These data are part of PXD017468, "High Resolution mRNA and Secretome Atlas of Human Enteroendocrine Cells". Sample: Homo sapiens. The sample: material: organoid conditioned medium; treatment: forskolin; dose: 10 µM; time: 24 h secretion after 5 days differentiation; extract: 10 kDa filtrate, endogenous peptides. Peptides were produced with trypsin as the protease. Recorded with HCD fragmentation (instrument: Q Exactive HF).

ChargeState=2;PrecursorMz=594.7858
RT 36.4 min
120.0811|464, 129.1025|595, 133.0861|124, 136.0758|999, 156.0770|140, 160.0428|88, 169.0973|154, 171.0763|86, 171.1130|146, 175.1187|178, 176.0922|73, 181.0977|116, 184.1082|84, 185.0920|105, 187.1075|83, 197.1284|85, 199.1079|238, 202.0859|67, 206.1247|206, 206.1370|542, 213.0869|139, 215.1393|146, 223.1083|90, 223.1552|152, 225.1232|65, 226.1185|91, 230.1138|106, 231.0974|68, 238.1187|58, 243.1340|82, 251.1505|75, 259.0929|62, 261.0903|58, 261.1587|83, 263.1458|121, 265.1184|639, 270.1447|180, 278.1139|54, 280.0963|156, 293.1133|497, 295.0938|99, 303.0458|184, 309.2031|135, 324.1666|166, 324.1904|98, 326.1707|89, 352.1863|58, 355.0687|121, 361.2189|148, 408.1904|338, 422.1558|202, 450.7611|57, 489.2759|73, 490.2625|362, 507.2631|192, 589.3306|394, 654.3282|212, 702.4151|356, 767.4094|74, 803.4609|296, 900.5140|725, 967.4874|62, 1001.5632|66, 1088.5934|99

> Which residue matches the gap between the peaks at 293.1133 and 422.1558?
A gap of 129.0425 fits glutamate (E), residue mass 129.0426.

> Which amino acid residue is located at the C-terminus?
M (methionine).

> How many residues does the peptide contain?
Length: 9 residues.

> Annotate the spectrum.
280.0963 (y2), 408.1904 (y3), 507.2631 (y4), 654.3282 (y5), 767.4094 (y6), 293.1133 (b2), 422.1558 (b3), 265.1184 (a2), 120.0811 (F immonium), 136.0758 (Y immonium)

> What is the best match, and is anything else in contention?
YEEIFVKNM[+15.9949]
Conf.: 0.99

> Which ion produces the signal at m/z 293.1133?
mz=293.1133; ion=b2; description=the first 2 residues (YE), charge 1+

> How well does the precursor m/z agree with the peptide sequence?
Expected m/z 594.7839; deviation +3.2 ppm.

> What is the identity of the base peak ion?
The ion observed at m/z 136.0758 is Y immonium. It represents the immonium ion of tyrosine.